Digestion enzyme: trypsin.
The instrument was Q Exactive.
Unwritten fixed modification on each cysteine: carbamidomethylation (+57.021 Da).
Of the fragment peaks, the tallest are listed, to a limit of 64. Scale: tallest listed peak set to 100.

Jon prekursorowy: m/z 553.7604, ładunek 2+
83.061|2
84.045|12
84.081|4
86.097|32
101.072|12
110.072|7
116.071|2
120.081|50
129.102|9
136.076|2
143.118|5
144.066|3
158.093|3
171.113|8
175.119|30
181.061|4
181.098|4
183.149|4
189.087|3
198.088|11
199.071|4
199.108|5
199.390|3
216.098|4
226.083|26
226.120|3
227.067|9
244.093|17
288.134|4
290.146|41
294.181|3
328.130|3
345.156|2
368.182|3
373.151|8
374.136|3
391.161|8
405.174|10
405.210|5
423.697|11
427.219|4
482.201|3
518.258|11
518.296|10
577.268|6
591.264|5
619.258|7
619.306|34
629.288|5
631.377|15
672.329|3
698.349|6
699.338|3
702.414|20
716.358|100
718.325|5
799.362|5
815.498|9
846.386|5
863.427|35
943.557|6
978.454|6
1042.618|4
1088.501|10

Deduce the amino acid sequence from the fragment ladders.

The precursor is at m/z 553.7604, its charge is 2+, and its neutral mass is 1105.506 Da.

y ions read from the C-terminal end; the starting point is water plus a proton (19.018):
y1 175.119: +156.101 = R
y2 290.146: +115.027 = D
y3 405.174: +115.028 = maybe D
y4 518.258: +113.084 = L/I
y5 619.306: +101.048 = T
y6 716.358: +97.052 = P
y7 863.427: +147.069 = F
y8 978.454: +115.027 = D
From the end of the y ladder to the whole peptide (MH+): 128.06 = Q

b series, reading in from the N-terminus, initial value a proton (1.007):
b2 244.093: +243.086 = possibly D + Q, or E + N, or G + W
b3 391.161: +147.068 = F

Combined: QDFPTL{115.028}DR. These steps give only the mass of each gap. Mass does not tell L from I, so L stands for either.

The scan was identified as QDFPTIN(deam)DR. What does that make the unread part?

N(deam) accounts for the 115.028 gap (calc. 115.027).
Total: 1105.504 Da calculated, 1105.506 Da from the precursor.

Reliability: 99%
Fragment assignments: y6 716.358, F immonium 120.081, y2 290.146, y7 863.427, y5 619.306, L/I immonium 86.097, y1 175.119, b2-H2O 226.083, b2 244.093, a1 101.072, Q-NH3 immonium 84.045, y4 518.258, y3 405.174, b2-NH3 227.067, b3-H2O 373.151, int PT-CO 171.113, b3 391.161, y6-H2O 698.349, y8 978.454, int PT 199.108, b7-H2O 799.362, int PT-H2O 181.098, int PTIN(deam) 427.219, a2 216.098, b3-NH3 374.136, y6-NH3 699.338, y1-NH3 158.093